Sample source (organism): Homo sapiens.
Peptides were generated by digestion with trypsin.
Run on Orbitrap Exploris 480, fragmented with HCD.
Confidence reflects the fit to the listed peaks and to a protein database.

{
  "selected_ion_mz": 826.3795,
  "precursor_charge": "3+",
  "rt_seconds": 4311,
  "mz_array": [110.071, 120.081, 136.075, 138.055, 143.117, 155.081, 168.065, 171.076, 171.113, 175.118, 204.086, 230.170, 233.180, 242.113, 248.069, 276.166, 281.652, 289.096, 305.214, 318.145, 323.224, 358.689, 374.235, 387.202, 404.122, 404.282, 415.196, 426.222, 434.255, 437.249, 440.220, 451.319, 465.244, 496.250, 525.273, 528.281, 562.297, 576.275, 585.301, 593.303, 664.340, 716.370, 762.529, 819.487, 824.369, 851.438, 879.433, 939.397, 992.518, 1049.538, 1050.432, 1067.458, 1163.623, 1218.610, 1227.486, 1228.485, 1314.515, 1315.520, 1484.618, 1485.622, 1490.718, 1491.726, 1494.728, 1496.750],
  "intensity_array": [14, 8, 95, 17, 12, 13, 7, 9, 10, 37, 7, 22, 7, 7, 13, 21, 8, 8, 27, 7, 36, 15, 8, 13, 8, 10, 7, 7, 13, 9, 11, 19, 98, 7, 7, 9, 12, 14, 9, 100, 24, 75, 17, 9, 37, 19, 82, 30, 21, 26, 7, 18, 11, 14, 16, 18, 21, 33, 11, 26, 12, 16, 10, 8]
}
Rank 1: [+304.2071]-C[+57.0215]PPGYIGLSC[+57.0215]QDC[+57.0215]APGYTR with an M+1 precursor
Certainty: strong, 85%
Modified residues: a TMTpro tag on the N-terminus, carbamidomethylation on C1, carbamidomethylation on C10 and carbamidomethylation on C13 | Elemental formula: C99[13C]7H163N27[15N]2O33S3 | Calculated mass: 2475.1306 Da | Bond coverage: 16 of 18 | Protein match: Basement membrane-specific heparan sulfate proteoglycan core protein (HSPG2, P98160) | Protein's organism: Homo sapiens | Order taken from the database: P3-G4, G16-Y17
Fragment annotation: 136.075 -> immonium Y; 143.117 -> int. IG-CO; 155.081 -> int. PG; 171.113 -> int. IG; 175.118 -> y1; 248.069 -> int. SC[+57.0215]; 276.166 -> y2; 289.096 -> int. C[+57.0215]Q; 305.214 -> cleaved tag; 318.145 -> int. PGY; 404.122 -> int. C[+57.0215]QD; 415.196 -> int. PPGY; 437.249 -> a1; 465.244 -> b1; 496.250 -> y4; 528.281 -> int. PPGYI; 562.297 -> b2; 576.275 -> y5-NH3; 585.301 -> int. PPGYIG; 593.303 -> y5; 664.340 -> y6; 716.370 -> b4; 824.369 -> y7; 851.438 -> a5; 879.433 -> b5; 939.397 -> y8; 992.518 -> b6; 1049.538 -> b7; 1050.432 -> y9-NH3; 1067.458 -> y9; 1227.486 -> y10; 1228.485 -> y10 13C; 1314.515 -> y11; 1315.520 -> y11 13C; 1484.618 -> y13; 1485.622 -> y13 13C